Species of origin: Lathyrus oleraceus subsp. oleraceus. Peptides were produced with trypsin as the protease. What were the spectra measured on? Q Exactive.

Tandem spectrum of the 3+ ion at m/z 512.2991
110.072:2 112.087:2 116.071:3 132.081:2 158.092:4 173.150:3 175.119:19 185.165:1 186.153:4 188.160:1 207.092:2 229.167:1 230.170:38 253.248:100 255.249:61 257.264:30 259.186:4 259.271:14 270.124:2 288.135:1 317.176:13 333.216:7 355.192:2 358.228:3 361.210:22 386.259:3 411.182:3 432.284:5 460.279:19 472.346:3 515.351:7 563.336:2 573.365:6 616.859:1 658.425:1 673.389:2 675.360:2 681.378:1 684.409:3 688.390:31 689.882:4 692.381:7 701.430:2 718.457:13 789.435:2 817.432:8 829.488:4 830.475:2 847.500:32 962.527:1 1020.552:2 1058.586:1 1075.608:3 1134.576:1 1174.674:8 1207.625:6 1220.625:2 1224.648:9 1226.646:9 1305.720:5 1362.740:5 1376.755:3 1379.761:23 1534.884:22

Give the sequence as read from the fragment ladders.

The neutral mass is 1533.875 Da for the 3+ precursor at m/z 512.2991.

y ladder, starting at 19.018 for water plus a proton, read from the C-terminus:
y1 175.119: +156.101 = R
y3 718.457: +543.338 = a gap that could be K(+229.16) + W
y4 847.500: +129.043 = E
y5 962.527: +115.027 = D
y6 1075.608: +113.081 = L/I
y7 1174.674: +99.066 = V
What remains between the final y ion and the whole peptide (MH+)? 360.21 = M with the terminal +229.16

b ions, from the N-terminus, starting at a proton (1.007):
b1 361.210: +360.203 = M with the terminal +229.16
b2 460.279: +99.069 = V
b3 573.365: +113.086 = L/I
b4 688.390: +115.025 = D
b5 817.432: +129.042 = E
Mass difference, last b ion to MH+ minus H2O: 699.44 = a gap that this step does not resolve

Reading, N- to C-terminus: (tmt)-MVLDE<gap 543.338>R (unresolved stretches are given as masses). Any L could be I.

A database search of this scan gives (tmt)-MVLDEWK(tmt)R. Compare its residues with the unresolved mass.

WK(tmt) accounts for the 543.338 gap (calc. 543.337).
Calculated mass 1533.874 Da; observed 1533.875 Da.

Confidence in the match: 99%
Peaks accounted for:
- 112.087: imm. R-NH3
- 158.092: y1-NH3
- 175.119: y1
- 230.170: intact tag
- 333.216: a1
- 361.210: b1
- 432.284: a2
- 460.279: b2
- 515.351: y2-NH3
- 573.365: b3
- 673.389: int. EWK(tmt)
- 688.390: b4
- 701.430: y3-NH3
- 718.457: y3
- 789.435: a5
- 817.432: b5
- 829.488: y4-H2O
- 830.475: y4-NH3
- 847.500: y4
- 962.527: y5
- 1058.586: y6-NH3
- 1075.608: y6
- 1174.674: y7
- 1534.884: precursor